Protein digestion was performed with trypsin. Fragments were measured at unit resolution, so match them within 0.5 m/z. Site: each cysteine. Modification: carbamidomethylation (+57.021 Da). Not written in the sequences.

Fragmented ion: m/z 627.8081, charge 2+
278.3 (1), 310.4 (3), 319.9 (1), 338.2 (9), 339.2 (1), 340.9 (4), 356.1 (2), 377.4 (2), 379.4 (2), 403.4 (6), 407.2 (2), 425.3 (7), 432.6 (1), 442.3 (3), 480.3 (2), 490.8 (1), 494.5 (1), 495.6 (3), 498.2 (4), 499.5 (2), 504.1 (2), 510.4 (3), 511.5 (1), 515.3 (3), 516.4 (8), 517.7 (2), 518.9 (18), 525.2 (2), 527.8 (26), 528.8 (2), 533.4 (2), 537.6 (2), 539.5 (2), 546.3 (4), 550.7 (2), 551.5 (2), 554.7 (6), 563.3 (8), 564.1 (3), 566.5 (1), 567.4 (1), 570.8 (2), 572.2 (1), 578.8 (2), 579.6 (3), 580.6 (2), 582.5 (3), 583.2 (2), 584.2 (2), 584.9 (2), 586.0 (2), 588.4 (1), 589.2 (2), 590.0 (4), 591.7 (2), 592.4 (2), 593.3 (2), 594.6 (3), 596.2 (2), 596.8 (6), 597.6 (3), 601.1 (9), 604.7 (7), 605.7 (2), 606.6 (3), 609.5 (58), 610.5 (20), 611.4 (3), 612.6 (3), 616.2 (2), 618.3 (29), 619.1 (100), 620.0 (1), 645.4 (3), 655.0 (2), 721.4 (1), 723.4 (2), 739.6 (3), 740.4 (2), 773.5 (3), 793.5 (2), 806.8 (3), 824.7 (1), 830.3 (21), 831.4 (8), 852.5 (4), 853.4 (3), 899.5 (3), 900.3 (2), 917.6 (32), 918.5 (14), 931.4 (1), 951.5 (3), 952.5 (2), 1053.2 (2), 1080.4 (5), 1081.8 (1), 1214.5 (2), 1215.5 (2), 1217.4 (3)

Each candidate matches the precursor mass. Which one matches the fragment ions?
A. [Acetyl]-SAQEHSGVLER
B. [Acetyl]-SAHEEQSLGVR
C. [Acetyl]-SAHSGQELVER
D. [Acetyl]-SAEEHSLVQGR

C - [Acetyl]-SAHSGQELVER.

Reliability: 0.99
Interpreted peaks:
- a3, 310.4
- b3, 338.2
- y3, 403.4
- b4, 425.3
- y4, 516.4
- y9-H2O 2+, 518.9
- y9 2+, 527.8
- y10 2+, 563.3
- b6-H2O, 592.4
- parent-H2O 2+, 619.1
- y5, 645.4
- y6, 773.5
- b8, 852.5
- b8 isotope, 853.4
- y8-H2O, 899.5
- y8-H2O isotope, 900.3
- y8, 917.6
- y8 isotope, 918.5
- b9, 951.5
- b9 isotope, 952.5